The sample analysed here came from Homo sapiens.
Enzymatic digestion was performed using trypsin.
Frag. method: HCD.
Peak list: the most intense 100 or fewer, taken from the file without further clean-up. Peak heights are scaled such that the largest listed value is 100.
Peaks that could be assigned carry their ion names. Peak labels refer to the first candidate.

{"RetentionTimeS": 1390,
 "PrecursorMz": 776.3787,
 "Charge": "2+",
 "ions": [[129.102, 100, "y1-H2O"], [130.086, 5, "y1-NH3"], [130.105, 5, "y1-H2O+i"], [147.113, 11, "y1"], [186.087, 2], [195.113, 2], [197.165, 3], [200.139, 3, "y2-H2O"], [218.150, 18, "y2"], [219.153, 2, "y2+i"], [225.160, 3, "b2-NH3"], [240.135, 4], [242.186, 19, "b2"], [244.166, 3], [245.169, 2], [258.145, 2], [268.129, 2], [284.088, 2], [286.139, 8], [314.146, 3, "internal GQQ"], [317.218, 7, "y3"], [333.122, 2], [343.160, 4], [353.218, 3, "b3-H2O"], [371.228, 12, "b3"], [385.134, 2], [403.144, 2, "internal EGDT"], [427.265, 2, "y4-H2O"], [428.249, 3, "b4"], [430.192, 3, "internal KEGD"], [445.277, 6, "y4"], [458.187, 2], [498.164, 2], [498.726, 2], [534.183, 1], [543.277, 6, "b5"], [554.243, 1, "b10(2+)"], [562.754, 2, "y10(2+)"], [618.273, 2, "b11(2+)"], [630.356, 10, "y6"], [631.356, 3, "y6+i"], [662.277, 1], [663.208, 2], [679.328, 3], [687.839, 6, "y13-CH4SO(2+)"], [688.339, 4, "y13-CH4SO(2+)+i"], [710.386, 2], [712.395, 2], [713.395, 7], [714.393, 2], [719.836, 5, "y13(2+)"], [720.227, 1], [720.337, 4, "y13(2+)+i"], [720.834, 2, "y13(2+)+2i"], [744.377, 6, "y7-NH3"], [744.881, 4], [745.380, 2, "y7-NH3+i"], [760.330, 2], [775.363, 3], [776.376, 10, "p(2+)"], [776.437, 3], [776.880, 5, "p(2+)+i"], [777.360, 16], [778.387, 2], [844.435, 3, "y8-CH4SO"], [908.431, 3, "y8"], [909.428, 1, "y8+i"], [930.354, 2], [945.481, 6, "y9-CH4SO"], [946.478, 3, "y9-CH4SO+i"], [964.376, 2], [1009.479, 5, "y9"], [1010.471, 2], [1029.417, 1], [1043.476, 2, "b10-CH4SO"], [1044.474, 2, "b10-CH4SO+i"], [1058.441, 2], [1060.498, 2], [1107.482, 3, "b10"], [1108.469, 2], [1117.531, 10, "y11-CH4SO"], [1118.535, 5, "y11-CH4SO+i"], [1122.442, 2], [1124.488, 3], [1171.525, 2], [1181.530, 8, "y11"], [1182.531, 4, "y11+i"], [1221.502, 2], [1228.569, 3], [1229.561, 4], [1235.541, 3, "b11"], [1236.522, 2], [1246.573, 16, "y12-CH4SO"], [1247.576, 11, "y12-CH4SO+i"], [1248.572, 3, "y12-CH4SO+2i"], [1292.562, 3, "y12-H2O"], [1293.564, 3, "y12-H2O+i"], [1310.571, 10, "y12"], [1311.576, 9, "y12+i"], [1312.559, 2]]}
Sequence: LKEGDTM[Oxidation]MGQQVAK
Estimated probability: 50%
Could also be: LKEGDTMM[Oxidation]GQQVAK (confidence 50%)
Protein match: Prostaglandin reductase 1 (PTGR1, Q14914)
Position in protein: 57-70
Organism: Homo sapiens
Measured neutral mass: 1550.743 Da